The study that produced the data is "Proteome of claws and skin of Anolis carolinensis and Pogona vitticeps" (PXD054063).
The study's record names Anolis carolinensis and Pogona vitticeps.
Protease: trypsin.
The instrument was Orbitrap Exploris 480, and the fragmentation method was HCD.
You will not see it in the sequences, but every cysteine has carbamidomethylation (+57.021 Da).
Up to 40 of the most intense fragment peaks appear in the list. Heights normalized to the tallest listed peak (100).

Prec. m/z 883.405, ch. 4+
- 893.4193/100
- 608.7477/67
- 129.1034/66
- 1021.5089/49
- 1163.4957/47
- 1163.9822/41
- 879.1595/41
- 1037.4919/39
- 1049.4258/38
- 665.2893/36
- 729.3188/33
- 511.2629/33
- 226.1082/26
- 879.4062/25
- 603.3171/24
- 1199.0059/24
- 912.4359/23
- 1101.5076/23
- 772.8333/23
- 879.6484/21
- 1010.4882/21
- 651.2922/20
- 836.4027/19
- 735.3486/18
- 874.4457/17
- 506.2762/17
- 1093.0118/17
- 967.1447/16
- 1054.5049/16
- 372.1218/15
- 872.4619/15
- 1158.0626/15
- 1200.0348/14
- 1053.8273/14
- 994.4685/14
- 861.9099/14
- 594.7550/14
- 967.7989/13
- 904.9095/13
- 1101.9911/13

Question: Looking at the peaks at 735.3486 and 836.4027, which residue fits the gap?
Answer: The spacing of 101.0541 matches threonine (T), whose residue mass is 101.0477.

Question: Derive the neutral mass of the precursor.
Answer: 3529.591 Da, i.e. (m/z − 1.00728) × 4.

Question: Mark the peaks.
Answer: 372.1218 -> b3; 506.2762 -> y4; 511.2629 -> y9++; 603.3171 -> y11++; 608.7477 -> b9++; 665.2893 -> b10++; 729.3188 -> b11++; 735.3486 -> y6; 772.8333 -> b12++; 836.4027 -> y7; 861.9099 -> y15++; 879.1595 -> parent-NH3++++; 879.4062 -> parent-NH3++++ iso1; 893.4193 -> y8; 912.4359 -> y16++; 967.1447 -> y24+++; 1021.5089 -> y9; 1037.4919 -> y18++; 1049.4258 -> b16++; 1053.8273 -> y26+++; 1093.0118 -> y19-NH3++; 1101.5076 -> y19++; 1158.0626 -> y20++; 1163.4957 -> b18++; 1199.0059 -> b19++

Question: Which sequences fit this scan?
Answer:
1. (pyro)-QEMMEYRHQIQSYTCEIDALKGTNDSLMR | near certain

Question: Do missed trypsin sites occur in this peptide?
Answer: 2 found, after R7 and K21.

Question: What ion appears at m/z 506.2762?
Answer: The peak at m/z 506.2762 is the ion y4, which here means the last 4 residues (SLMR), charge 1+.